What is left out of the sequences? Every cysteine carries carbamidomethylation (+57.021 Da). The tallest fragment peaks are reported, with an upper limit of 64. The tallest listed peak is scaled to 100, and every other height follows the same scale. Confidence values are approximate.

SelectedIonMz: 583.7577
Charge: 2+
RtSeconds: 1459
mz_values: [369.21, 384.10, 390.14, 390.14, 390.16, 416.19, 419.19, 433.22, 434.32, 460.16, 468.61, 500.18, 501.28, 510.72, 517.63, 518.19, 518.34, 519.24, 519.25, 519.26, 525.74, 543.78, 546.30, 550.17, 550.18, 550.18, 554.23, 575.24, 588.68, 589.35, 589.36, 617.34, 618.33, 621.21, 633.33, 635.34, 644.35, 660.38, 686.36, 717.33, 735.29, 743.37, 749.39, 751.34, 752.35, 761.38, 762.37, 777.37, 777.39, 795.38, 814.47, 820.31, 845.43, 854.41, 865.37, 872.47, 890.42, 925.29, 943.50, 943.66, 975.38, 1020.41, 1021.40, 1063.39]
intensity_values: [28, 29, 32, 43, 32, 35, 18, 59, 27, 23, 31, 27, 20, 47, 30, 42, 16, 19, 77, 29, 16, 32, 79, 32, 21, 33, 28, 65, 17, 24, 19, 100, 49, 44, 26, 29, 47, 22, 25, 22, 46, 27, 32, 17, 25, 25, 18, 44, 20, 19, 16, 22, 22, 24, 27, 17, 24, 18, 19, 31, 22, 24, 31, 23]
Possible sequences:
- RFEIACY[+79.9663]K	firm
Mods: phosphorylation on Y7
Precursor error: +1.5 ppm
Explained intensity: 27%
Backbone bonds with an ion: 5 of 7
Protein's organism: Homo sapiens
Precursor neutral mass: 1165.501 Da
Residues whose order the peaks leave open: R1-E3
Explained peaks:
y2 390.14
b3-NH3 416.19
b3 433.22
b4 546.30
y3 550.18
precursor-NH3++ 575.24
a5 589.35
b5 617.34
y4 621.21
b6 777.37
b7 1020.41

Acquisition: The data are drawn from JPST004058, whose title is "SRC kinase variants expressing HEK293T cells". The sample comes from Homo sapiens. Recorded for this sample: strain: HEK293T; material: cell lysate; extract: TiO2 phosphopeptide enrichment. Protein digestion was performed with trypsin.